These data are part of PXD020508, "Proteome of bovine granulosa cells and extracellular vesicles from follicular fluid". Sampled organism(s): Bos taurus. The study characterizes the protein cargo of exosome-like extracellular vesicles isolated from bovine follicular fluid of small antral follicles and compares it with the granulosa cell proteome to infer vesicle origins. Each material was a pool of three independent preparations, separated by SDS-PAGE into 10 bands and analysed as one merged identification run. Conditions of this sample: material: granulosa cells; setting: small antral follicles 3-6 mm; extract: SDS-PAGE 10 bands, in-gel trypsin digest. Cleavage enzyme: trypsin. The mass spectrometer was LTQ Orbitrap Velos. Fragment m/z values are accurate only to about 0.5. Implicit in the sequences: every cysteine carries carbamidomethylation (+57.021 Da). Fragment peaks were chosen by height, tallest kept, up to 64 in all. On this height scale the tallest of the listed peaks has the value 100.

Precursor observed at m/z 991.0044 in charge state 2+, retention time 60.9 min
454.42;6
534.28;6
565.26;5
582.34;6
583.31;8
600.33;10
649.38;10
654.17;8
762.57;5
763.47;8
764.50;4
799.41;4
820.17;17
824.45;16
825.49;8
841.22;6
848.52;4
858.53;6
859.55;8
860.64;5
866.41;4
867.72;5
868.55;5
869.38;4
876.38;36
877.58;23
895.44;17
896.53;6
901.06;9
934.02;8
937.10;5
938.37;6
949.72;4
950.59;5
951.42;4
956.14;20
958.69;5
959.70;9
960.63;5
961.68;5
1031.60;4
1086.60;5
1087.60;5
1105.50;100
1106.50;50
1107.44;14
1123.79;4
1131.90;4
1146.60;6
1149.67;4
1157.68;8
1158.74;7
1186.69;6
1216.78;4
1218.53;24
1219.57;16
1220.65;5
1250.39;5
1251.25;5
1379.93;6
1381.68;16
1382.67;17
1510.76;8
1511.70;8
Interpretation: NLDKEYLPIAGLAEFCK (0.99)
PTMs: only the fixed ones
Chemical formula: C90H141N21O27S
Share of listed intensity explained: 69%
Neutral mass: 1979.994 Da
Stretches of unproven order: L2-D3, P8-I9, G11-L12, A13-K17
Marked peaks: 565.26 -> y4-18, 582.34 -> b5-18, 600.33 -> b5, 654.17 -> y5, 763.47 -> b6, 764.50 -> b6 13C, 820.17 -> y14^2+, 824.45 -> y7, 825.49 -> y7 13C, 848.52 -> a7, 858.53 -> b7-18, 859.55 -> b7-17, 860.64 -> b7-17 13C, 876.38 -> b7, 877.58 -> b7 13C, 895.44 -> y8, 896.53 -> y8 13C, 934.02 -> y16^2+, 1086.60 -> b9, 1087.60 -> y10-18, 1105.50 -> y10, 1106.50 -> y10 13C, 1157.68 -> b10, 1158.74 -> b10 13C, 1186.69 -> a11, 1218.53 -> y11, 1219.57 -> y11 13C, 1381.68 -> y12, 1382.67 -> y12 13C, 1510.76 -> y13, 1511.70 -> y13 13C